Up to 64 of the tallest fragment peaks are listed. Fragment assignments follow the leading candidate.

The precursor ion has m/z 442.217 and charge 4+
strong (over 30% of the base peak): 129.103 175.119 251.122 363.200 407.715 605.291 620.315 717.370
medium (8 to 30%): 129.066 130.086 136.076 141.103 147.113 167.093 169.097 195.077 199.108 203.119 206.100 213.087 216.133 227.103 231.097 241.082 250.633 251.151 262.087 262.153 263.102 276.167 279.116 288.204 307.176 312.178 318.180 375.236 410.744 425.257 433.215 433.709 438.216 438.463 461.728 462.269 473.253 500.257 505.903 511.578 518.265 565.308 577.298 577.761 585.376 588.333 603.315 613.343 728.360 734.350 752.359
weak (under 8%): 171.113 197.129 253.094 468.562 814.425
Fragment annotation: 363.200 y3, 175.119 y1, 307.176 y5^2, 461.728 y7^2, 250.633 y4^2, 728.360 y6, 500.257 y4, 518.265 y8^2, 216.133 b2, 199.108 b2-NH3, 276.167 y2, 613.343 y5, 468.562 b11^3
Likeliest peptide: SKEEQELH(cam)DIHSTR, probability 70%
Measured neutral mass: 1764.839 Da

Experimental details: Sample from Mus musculus. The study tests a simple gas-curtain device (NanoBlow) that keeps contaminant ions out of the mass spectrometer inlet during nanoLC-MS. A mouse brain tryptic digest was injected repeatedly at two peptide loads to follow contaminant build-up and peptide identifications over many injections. Digestion: trypsin. Instrument: Q Exactive (fragmentation by HCD).